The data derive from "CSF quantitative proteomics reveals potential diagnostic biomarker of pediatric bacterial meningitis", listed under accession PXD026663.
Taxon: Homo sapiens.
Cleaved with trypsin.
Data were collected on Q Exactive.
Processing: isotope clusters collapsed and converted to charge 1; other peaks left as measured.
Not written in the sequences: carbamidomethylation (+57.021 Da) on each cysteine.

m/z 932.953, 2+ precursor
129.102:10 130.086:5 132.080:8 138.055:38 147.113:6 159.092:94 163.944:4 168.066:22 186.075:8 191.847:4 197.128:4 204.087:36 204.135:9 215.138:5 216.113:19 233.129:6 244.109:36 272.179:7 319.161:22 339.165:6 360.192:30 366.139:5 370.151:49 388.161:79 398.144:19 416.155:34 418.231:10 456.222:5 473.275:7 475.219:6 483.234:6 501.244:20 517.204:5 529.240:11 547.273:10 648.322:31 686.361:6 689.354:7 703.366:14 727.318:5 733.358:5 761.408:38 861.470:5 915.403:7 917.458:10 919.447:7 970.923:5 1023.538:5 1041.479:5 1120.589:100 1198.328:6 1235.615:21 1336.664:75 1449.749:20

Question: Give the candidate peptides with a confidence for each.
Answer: GDGWLTDPYVLTEVDGK, probability 99%

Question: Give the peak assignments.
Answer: 147.11 -> y1; 204.14 -> y2; 319.16 -> y3; 418.23 -> y4; 547.27 -> y5; 648.32 -> y6; 761.41 -> y7; 1023.54 -> y9; 1120.59 -> y10; 1235.62 -> y11; 1336.66 -> y12; 1449.75 -> y13; 416.16 -> b4; 529.24 -> b5; 129.10 -> y1-H2O; 130.09 -> y1-NH3; 398.14 -> b4-H2O; 388.16 -> a4; 501.24 -> a5; 197.13 -> internal LT-H2O; 215.14 -> internal LT; 216.11 -> internal GW-CO; 244.11 -> internal GW; 360.19 -> internal PYV; 473.28 -> internal PYVL; 475.22 -> internal DPYV; 703.37 -> internal PYVLTE; 159.09 -> Imm-W

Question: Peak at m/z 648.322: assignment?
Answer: m/z 648.322 = y6; the last 6 residues (TEVDGK), charge 1+.

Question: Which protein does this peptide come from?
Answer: Beta-Ala-His dipeptidase (CNDP1, Q96KN2), residues 141 to 157.

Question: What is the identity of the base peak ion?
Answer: The signal at m/z 1120.589 is annotated y10: the last 10 residues (PYVLTEVDGK), charge 1+.

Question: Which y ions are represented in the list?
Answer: y1, y2, y3, y4, y5, y6, y7, y9, y10, y11, y12 and y13.